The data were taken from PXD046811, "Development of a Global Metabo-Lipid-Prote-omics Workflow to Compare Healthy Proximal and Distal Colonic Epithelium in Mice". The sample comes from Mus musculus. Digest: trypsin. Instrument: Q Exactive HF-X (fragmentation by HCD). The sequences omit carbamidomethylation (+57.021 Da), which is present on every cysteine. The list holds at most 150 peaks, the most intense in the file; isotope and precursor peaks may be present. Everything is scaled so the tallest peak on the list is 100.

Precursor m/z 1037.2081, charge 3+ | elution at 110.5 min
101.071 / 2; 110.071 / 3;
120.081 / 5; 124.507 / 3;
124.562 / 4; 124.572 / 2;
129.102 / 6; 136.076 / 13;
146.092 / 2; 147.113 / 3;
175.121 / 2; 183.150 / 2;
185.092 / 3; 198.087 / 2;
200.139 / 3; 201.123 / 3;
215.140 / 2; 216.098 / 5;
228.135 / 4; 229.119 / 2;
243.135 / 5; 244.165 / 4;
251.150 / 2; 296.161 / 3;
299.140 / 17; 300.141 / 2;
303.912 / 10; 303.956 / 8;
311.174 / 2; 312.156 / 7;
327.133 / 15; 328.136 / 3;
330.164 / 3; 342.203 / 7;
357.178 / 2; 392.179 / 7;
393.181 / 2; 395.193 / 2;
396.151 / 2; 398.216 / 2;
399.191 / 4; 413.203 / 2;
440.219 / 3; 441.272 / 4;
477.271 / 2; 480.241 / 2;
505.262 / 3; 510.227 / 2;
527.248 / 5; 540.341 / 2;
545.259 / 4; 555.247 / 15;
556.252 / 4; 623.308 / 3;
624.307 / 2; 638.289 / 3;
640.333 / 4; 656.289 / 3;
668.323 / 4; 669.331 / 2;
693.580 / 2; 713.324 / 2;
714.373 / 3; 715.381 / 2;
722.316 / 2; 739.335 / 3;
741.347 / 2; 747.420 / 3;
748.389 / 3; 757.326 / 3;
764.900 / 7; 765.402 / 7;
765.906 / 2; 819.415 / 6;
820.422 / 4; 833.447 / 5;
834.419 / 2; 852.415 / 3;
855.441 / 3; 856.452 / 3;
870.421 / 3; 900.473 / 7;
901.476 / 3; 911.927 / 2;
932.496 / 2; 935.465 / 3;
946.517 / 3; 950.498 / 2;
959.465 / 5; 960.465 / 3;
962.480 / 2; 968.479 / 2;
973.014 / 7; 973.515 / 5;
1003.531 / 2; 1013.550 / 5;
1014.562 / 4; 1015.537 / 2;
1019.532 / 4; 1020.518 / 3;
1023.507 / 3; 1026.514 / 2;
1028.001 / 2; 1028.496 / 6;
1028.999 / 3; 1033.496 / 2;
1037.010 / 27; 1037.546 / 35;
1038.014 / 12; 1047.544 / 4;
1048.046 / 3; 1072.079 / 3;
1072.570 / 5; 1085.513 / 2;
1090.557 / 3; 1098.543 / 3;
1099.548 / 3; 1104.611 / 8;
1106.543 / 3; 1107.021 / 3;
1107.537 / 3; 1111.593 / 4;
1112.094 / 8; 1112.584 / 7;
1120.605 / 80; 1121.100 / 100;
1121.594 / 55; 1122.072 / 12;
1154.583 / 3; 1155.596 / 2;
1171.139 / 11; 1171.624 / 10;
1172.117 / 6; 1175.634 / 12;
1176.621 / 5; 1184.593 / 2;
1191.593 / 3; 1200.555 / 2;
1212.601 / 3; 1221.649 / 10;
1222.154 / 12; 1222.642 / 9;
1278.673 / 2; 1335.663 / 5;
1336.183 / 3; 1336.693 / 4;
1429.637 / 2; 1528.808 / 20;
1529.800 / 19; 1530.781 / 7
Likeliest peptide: YYLDITTPPTPLQLQQFASLATNEKEK (99%)
Elemental formula: C142H221N33O45; Calculated monoisotopic mass: 3108.6019 Da; Error: +0.2 ppm; Bonds covered: 14 of 26; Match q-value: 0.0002; Neutral mass: 3108.602 Da; Stretches of unproven order: P9-T10, P11-F17, T22-E26
What each peak is:
y1 147.113
y6 748.389
y7 819.415
y8 932.496
y9 1019.532
y10 1090.557
y17 2+ 973.014
y19 2+ 1072.079
y20 2+ 1120.605
y21 2+ 1171.139
y22 2+ 1221.649
b2 327.133
b3 440.219
b4 555.247
b5 668.323
b7 870.421
y1-H2O 129.102
y10-H2O 1072.570
y20-H2O 2+ 1111.593
y20-NH3 2+ 1112.094
b7-H2O 852.415
a2 299.140
a4 527.248
a5 640.333
internal TN-H2O 198.087
internal SL 201.123
internal IT 215.140
internal TN 216.098
internal LD 229.119
internal TPP 296.161
internal DIT-H2O 312.156
internal DIT 330.164
internal LDI 342.203
internal YLD 392.179
imm(Q) 101.071
imm(F) 120.081
imm(Y) 136.076
a2 isotope 300.141
b2 isotope 328.136
internal YLD isotope 393.181
b4 isotope 556.252
b5 isotope 669.331
y7 isotope 820.422
y17 2+ isotope 973.515
y20 2+ isotope 1121.100
y20 2+ 2nd isotope 1121.594
y22 2+ isotope 1222.154